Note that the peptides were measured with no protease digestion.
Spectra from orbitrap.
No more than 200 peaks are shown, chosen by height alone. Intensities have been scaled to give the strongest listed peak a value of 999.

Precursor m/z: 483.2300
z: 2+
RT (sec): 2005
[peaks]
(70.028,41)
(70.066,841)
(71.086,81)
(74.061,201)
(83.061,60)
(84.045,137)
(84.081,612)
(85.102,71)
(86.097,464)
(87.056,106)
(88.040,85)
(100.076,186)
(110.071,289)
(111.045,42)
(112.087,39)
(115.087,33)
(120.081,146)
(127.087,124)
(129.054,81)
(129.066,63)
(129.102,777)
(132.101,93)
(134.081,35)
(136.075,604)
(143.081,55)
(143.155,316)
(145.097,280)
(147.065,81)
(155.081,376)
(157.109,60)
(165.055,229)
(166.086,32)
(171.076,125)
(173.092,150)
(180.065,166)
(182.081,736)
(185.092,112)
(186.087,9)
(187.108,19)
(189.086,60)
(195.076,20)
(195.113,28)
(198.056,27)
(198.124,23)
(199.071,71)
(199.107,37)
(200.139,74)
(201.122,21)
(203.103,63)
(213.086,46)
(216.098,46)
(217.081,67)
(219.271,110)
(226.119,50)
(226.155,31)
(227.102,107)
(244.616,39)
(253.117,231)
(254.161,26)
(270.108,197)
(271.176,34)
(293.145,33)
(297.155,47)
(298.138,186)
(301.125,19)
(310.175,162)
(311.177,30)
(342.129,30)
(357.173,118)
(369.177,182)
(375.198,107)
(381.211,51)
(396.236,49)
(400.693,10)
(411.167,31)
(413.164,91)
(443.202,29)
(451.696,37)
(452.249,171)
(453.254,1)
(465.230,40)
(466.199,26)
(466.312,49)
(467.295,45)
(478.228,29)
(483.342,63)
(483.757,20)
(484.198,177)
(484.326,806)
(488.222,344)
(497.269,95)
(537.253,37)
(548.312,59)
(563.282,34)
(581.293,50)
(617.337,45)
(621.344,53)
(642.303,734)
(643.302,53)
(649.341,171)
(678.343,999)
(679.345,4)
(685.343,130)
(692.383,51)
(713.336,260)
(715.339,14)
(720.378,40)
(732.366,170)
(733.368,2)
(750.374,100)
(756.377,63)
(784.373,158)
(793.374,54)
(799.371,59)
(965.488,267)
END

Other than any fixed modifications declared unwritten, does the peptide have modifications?
Yes, list oxidation on M4.

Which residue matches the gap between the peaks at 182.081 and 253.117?
The gap comes to 71.036. The residue that fits is alanine (A), residue mass 71.037.

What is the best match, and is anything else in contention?
RSPM(ox)PGAAY - 95%

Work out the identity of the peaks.
70.066 imm P, 112.087 imm R-NH3, 136.075 imm Y, 182.081 y_1, 226.119 internal PGA, 244.616 b_4^2, 253.117 y_2, 293.145 b_5^2, 297.155 internal PGAA, 357.173 b_7^2, 478.228 y_5, 488.222 b_4, 642.303 b_6, 643.302 b_6 M+1, 649.341 b_7-CH4SO, 685.343 a_7, 713.336 b_7, 720.378 b_8-CH4SO, 756.377 a_8, 784.373 b_8

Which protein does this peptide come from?
SWI/SNF-related matrix-associated actin-dependent regulator of chromatin subfamily D member 1 (SMARCD1, Q96GM5), residues 50 to 58.

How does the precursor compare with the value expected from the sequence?
By calculation the m/z is 483.2291, which means an error of +1.9 ppm.